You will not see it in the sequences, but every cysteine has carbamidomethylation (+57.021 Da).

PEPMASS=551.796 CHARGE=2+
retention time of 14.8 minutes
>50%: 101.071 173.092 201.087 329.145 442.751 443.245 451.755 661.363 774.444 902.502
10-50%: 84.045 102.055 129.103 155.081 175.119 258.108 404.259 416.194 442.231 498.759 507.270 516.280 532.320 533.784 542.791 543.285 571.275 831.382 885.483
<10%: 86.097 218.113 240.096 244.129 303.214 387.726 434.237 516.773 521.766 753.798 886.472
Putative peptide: AEQLEQTKR
Estimated confidence: 99%
Formula: C45H79N15O17; Intensity explained: 90%; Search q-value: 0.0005; Protein: Myosin-9 (MYH9, P35579); Location: 1202-1210; Observed mass: 1101.577 Da; Order not shown by the fragments: none
Fragment matches:
- imm E-H2O, 84.05
- imm L/I, 86.10
- imm Q, 101.07
- imm E, 102.06
- a(2), 173.09
- y(1), 175.12
- b(2), 201.09
- int. EQ-H2O, 240.10
- int. EQ, 258.11
- y(2), 303.21
- b(3), 329.15
- y(6)^2, 387.73
- y(3), 404.26
- b(4), 442.23
- y(7)-H2O^2, 442.75
- y(7)-NH3^2, 443.25
- y(7)^2, 451.76
- y(8)-H2O^2, 507.27
- y(8)^2, 516.28
- y(4), 532.32
- parent-H2O^2, 542.79
- parent-NH3^2, 543.29
- b(5), 571.28
- y(5), 661.36
- y(6), 774.44
- y(7)-NH3, 885.48
- y(7), 902.50

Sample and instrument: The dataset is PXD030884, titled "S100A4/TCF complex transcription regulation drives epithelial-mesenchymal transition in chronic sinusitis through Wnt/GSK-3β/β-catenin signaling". The sample material stems from Homo sapiens. Label-free proteomic comparison of nasal mucosal tissue from patients with chronic rhinosinusitis and matched non-CRS control subjects, to find differentially expressed proteins linked to epithelial-mesenchymal transition. Only one CRS patient run is present in this deposit. Conditions of this sample: material: nasal mucosa tissue; clinical group: chronic rhinosinusitis. Digestion enzyme: trypsin. Note that the data were acquired on Q Exactive HF with HCD fragmentation.